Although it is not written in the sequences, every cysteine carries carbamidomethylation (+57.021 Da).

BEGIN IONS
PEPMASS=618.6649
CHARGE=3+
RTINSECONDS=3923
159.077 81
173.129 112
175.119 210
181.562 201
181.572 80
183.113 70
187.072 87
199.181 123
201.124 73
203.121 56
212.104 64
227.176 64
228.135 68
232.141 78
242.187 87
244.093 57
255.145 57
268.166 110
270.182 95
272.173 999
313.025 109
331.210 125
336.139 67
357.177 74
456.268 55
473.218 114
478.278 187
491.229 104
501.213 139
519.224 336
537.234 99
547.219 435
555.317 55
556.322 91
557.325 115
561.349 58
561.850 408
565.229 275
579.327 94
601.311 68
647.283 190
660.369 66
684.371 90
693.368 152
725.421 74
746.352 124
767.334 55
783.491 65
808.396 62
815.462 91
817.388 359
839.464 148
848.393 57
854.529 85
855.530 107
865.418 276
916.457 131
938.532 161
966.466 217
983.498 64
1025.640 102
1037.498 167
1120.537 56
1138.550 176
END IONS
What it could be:
1) ILEQAK(+42.01)NVVAVEMDPR (confidence 0.99)
Mods: acetylation on K6
Theoretical neutral mass: 1852.9717 Da
Mass error: +0.6 ppm
Explained intensity: 34%
Bond coverage: 10 of 15
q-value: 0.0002
Source protein: Dimethyladenosine transferase (DIM1, P41819)
Position in protein: 74-89
Protein's organism: Saccharomyces cerevisiae
Neutral mass: 1852.973 Da
Assignments: y1 (175.119) | a2 (199.181) | b2 (227.176) | y2-NH3 (255.145) | int VVA (270.182) | y2 (272.173) | y4-NH3 (501.213) | b5 (555.317) | y5 (647.283) | b12-NH3^2 (660.369) | b6 (725.421) | y6 (746.352) | y7 (817.388) | b7 (839.464) | y8 (916.457) | b8 (938.532)

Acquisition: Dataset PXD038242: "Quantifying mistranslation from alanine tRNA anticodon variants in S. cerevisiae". Sampled organism(s): Saccharomyces cerevisiae. Sample details: material: cells; medium: medium lacking leucine and uracil. The protein sample was treated with trypsin for digestion. Tandem mass spectra were obtained on Orbitrap Eclipse by means of HCD fragmentation.